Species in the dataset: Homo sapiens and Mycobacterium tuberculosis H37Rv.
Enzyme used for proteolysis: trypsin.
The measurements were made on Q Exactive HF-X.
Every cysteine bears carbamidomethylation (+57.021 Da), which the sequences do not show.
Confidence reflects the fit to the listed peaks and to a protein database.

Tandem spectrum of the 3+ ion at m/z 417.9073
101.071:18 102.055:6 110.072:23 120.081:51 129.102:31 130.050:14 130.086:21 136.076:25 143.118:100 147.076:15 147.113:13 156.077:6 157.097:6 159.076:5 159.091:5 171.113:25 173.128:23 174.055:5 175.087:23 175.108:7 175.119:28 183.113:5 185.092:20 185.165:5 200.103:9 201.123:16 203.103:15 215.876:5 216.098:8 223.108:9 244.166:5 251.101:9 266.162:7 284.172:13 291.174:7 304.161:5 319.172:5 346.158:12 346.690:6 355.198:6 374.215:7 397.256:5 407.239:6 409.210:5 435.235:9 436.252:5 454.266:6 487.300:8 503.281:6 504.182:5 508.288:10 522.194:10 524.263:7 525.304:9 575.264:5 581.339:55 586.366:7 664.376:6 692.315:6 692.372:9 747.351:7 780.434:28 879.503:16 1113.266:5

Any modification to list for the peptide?
Negative.

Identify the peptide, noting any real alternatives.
{"GLTTVAQPSLHK": "99%"}

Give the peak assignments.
[(147.113, "y1"), (284.172, "y2"), (397.256, "y3"), (581.339, "y5"), (291.174, "y5(2+)"), (780.434, "y7"), (879.503, "y8"), (171.113, "b2"), (129.102, "y1-18"), (130.086, "y1-17"), (266.162, "y2-18"), (692.372, "y6-17"), (346.690, "y6-17(2+)"), (454.266, "b5-18"), (525.304, "b6-18"), (143.118, "a2"), (244.166, "a3"), (157.097, "internal-PS-28"), (173.128, "internal-TV-28"), (175.108, "internal-TT-28"), (183.113, "internal-TV-18"), (185.092, "internal-PS"), (200.103, "internal-AQ"), (201.123, "internal-TV"), (203.103, "internal-TT"), (435.235, "internal-PSLH"), (101.071, "Q immonium"), (110.072, "H immonium")]

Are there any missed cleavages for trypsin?
Zero.